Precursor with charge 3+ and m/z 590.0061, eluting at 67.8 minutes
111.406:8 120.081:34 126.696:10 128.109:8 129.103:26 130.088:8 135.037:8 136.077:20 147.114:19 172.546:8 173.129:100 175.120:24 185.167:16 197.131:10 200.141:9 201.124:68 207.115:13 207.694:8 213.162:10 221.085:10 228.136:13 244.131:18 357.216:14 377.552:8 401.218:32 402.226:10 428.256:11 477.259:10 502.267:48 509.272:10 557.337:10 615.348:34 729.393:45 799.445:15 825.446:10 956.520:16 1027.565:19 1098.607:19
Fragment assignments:
175.120,y1 +R
401.218,y3 +PE
502.267,y4 +T
615.348,y5 +L
729.393,y6 +N
956.520,y8 +NL
1027.565,y9 +A
1098.607,y10 +A
201.124,b2 +TV
557.337,b6
825.446,y7-NH3
173.129,a2
185.167,internal VI-CO
200.141,internal NL-CO
213.162,internal VI
228.136,internal NL
244.131,internal SGV
357.216,internal VISG
Possible peptides:
#1 TVISGVLAANLNLTPER | confident
PTMs: none
Explained intensity: 67%
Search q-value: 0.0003
Protein's organism: Saccharomyces cerevisiae
Measured neutral mass: 1766.996 Da

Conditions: The sample material stems from Saccharomyces cerevisiae. Recorded for this sample: material: mitochondria; genotype: wild type; method: Orbitrap Exploris 480, DDA positive mode. Peptides were produced with trypsin as the protease. Peptides were fragmented with HCD.